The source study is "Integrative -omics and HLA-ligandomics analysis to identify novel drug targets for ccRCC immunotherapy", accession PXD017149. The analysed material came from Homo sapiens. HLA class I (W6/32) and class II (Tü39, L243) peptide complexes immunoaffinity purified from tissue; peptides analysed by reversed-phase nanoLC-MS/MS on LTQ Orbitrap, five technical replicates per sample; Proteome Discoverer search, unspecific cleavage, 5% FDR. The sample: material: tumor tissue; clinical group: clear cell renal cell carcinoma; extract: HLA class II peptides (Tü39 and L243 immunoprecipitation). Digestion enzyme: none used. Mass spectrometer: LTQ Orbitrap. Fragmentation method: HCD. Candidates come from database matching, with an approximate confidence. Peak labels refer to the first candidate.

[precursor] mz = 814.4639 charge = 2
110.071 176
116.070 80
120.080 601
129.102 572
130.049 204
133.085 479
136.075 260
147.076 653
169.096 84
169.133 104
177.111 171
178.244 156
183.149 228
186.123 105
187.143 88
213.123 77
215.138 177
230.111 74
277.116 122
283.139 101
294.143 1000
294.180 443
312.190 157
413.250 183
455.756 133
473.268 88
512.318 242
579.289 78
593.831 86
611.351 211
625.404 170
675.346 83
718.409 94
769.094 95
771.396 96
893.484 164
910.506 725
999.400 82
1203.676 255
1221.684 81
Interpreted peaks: 120.080 (imm. F) | 130.049 (y1-NH3) | 147.076 (y1) | 186.123 (int GK) | 187.143 (int IT-CO) | 215.138 (int IT) | 277.116 (y2-NH3) | 283.139 (b3-NH3) | 294.143 (y2) | 294.180 (int PIT-H2O) | 312.190 (int PIT) | 413.250 (b4) | 455.756 (b9^2+) | 512.318 (b5) | 611.351 (b12^2+) | 625.404 (b6) | 718.409 (y6) | 893.484 (b9-NH3) | 910.506 (b9) | 1203.676 (b12-H2O) | 1221.684 (b12)
Leading candidate: NGKLVINGNPITIFQ
Reliability: firm, 99%
PTMs: none | Calculated mass: 1626.9093 Da | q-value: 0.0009 | Precursor neutral mass: 1626.913 Da